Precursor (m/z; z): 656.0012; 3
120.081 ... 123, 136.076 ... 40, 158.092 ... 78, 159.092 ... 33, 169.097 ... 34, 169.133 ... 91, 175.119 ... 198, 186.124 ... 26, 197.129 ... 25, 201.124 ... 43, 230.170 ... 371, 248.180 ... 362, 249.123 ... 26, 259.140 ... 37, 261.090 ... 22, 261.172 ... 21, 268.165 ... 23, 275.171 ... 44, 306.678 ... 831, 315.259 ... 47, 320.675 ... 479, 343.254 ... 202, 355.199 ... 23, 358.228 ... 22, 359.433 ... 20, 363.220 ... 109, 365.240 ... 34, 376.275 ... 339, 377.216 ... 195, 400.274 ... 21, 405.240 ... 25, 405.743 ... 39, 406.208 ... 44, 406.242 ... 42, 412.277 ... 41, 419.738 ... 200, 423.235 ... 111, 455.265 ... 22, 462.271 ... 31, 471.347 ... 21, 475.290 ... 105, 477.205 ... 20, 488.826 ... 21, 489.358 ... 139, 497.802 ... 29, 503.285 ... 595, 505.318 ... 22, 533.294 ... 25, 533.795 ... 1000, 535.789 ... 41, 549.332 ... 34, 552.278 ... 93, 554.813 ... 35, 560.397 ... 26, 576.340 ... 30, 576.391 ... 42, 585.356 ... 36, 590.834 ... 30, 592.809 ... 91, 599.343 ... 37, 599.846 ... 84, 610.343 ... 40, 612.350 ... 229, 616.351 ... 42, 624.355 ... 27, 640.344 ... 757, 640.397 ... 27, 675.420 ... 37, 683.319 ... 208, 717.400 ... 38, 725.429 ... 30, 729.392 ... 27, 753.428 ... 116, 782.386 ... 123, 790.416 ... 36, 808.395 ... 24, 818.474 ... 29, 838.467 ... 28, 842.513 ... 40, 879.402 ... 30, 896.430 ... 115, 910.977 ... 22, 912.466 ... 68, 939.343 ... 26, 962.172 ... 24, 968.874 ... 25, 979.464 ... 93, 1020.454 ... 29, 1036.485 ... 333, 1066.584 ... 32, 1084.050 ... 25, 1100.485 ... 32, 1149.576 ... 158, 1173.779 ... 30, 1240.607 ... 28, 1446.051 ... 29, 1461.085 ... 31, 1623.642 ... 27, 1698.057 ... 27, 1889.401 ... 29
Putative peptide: [TMT6plex]-LC[Carbamidomethyl]HLLGM[Oxidation]NVMEFTR 99%
Mods: a TMT 6/10/11-plex tag on the N-terminus, carbamidomethylation on C2 and oxidation on M7; Share of listed intensity explained: 51%; Backbone bonds with an ion: 12 of 13; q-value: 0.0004; Source protein: Myosin-10 (MYH10, P35580); Location: 381-394; Taxon: Homo sapiens; Precursor neutral mass: 1964.982 Da
Annotation: 120.081 = imm(F); 158.092 = y1-NH3; 175.119 = y1; 230.170 = tag ion; 249.123 = int FT; 259.140 = y2-NH3; 261.090 = int ME; 315.259 = a1; 320.675 = b3^2+; 343.254 = b1; 377.216 = b4^2+; 406.208 = y3-NH3; 423.235 = y3; 462.271 = b6^2+; 475.290 = a2; 503.285 = b2; 535.789 = b7^2+; 552.278 = y4; 592.809 = b8^2+; 612.350 = a3; 640.344 = b3; 683.319 = y5; 725.429 = a4; 753.428 = b4; 782.386 = y6; 879.402 = y7-NH3; 896.430 = y7; 979.464 = y8-CH4SO; 1036.485 = y9-CH4SO; 1100.485 = y9; 1149.576 = y10-CH4SO

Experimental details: The sample analysed here came from Homo sapiens. Sample details: material: lung tissue; clinical group: never-smoker lung adenocarcinoma without EGFR or ALK alteration; extract: tryptic peptides, high-pH reversed-phase fraction, global proteome; fraction: 5. Digestion protease: trypsin. The peptide ions were fragmented by HCD; the mass spectrometer was Q Exactive.